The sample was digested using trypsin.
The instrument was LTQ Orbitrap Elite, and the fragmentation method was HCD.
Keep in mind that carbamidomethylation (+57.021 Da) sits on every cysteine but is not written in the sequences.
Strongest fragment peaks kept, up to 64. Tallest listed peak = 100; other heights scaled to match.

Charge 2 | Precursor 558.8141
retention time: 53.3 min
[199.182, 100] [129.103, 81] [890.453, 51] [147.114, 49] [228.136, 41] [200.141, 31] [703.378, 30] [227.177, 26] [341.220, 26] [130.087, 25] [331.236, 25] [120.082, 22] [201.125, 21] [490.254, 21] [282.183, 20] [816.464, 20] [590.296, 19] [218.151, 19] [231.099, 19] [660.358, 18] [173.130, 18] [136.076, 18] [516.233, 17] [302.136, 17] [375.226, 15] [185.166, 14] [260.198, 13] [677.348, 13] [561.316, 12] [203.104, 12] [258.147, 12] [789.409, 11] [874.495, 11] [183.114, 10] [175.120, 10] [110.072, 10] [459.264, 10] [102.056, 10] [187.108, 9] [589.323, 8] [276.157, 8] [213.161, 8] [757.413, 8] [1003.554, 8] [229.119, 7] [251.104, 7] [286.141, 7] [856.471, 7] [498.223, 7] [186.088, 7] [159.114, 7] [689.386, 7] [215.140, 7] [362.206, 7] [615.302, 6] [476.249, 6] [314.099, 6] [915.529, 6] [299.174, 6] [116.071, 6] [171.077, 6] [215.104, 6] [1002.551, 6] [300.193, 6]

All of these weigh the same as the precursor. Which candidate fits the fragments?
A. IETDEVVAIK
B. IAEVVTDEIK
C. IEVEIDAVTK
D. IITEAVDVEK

The answer is D.

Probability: 99%
Labelled peaks:
| m/z | ion |
|---|---|
| 102.056 | E immonium |
| 129.103 | y_1-H2O |
| 130.087 | y_1-NH3 |
| 147.114 | y_1 |
| 199.182 | a_2 |
| 227.177 | b_2 |
| 258.147 | y_2-H2O |
| 276.157 | y_2 |
| 286.141 | int. AVD |
| 302.136 | int. TEA |
| 375.226 | y_3 |
| 490.254 | y_4 |
| 589.323 | y_5 |
| 660.358 | y_6 |
| 789.409 | y_7 |
| 890.453 | y_8 |